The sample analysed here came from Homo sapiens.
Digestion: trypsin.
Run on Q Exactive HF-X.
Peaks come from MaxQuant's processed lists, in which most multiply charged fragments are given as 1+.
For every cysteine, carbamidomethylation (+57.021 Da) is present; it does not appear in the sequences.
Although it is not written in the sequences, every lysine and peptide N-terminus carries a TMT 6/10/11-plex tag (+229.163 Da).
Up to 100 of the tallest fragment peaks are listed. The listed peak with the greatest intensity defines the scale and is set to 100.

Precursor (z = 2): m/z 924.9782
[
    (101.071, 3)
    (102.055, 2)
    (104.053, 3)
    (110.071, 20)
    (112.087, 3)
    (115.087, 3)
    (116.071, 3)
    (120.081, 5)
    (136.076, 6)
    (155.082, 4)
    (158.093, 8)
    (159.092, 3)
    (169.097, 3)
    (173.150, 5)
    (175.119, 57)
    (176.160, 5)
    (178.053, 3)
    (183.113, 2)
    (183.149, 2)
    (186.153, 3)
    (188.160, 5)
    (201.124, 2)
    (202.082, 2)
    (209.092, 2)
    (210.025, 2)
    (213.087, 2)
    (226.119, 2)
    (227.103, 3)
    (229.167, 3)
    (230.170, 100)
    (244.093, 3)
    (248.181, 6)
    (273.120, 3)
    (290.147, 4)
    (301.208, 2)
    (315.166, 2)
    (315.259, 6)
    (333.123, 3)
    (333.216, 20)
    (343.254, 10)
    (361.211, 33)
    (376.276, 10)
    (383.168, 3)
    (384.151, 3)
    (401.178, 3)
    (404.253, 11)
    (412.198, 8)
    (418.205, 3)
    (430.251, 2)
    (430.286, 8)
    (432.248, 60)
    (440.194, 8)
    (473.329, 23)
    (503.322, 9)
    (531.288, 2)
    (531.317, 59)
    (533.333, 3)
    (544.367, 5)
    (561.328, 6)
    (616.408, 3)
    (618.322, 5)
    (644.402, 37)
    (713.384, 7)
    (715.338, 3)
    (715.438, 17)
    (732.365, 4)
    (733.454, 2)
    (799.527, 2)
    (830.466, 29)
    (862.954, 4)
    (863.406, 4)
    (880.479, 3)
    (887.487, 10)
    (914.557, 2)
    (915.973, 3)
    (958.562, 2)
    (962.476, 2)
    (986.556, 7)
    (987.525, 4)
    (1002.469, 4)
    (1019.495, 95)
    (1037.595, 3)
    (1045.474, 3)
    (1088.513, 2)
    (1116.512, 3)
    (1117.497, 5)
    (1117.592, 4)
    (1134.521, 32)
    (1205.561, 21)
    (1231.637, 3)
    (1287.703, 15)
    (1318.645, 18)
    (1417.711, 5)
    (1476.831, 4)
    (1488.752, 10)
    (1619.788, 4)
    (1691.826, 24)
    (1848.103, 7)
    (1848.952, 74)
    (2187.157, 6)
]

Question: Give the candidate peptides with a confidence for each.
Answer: MAVLAN(+0.98)GVMNSLQDR (near certain)

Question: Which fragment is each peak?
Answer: {"whole tag": 230.17, "y9": 1019.50, "prec": 1848.95, "b2": 432.25, "b3": 531.32, "y1": 175.12, "b4": 644.40, "b1": 361.21, "y10": 1134.52, "b6": 830.47, "y11": 1205.56, "a1": 333.22, "b5": 715.44, "a2": 404.25, "y14": 1488.75, "b7": 887.49, "a3": 503.32, "y1-17": 158.09, "b8": 986.56, "y13": 1417.71, "y5": 618.32, "y10-17": 1117.50, "y6": 732.37, "y9-17": 1002.47, "y7": 863.41, "b9": 1117.59, "y2": 290.15, "y3-17": 401.18, "y2-17": 273.12, "a4": 616.41, "y3": 418.21, "y10-18": 1116.51, "immonium R-17": 112.09, "internal MNS": 333.12, "y6-17": 715.34, "b10": 1231.64, "prec-18^2": 915.97, "immonium Q": 101.07, "internal QD": 244.09, "immonium M": 104.05, "internal NSL": 315.17, "a8": 958.56, "internal SL-18": 183.11, "internal NS": 202.08, "internal SL": 201.12, "y8": 962.48, "y4": 531.29}

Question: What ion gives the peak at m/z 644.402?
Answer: The peak at m/z 644.402 is assigned to b4, which represents the first 4 residues (MAVL), charge 1+.

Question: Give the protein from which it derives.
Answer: ADP-ribosylation factor GTPase-activating protein 2 (ARFGAP2, Q8N6H7), residues 503 to 517.

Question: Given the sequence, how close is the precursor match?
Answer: The m/z calculates to 924.9791, so the error is -1.0 ppm.

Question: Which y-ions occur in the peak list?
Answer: y1, y2, y3, y4, y5, y6, y7, y8, y9, y10, y11, y13 and y14.